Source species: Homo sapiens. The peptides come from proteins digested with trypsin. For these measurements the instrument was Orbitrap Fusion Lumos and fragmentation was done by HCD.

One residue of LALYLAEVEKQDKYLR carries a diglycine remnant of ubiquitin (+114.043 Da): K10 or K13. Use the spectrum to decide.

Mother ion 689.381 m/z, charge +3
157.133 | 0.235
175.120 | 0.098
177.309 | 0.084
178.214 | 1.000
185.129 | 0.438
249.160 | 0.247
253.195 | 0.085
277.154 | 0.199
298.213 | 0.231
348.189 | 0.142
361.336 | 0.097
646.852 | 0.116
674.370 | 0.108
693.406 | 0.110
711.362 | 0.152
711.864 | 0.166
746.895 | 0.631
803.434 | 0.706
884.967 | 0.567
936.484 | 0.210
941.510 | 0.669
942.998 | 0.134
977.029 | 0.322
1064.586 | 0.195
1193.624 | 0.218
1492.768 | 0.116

The site that agrees with y4 at 693.406 and y6 at 936.484 is K13 and not K10. It is on K13, making the peptide LALYLAEVEKQDK(gg)YLR.

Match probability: 99%
Annotation:
mz,ion
157.133,a2
175.120,y1
185.129,b2
249.160,int LY-CO
277.154,int LY
298.213,b3
348.189,int ALY
646.852,y9++
693.406,y4
746.895,y11++
803.434,y12++
884.967,y13++
936.484,y6
941.510,y14++
977.029,y15++
1064.586,y7
1193.624,y8
1492.768,y11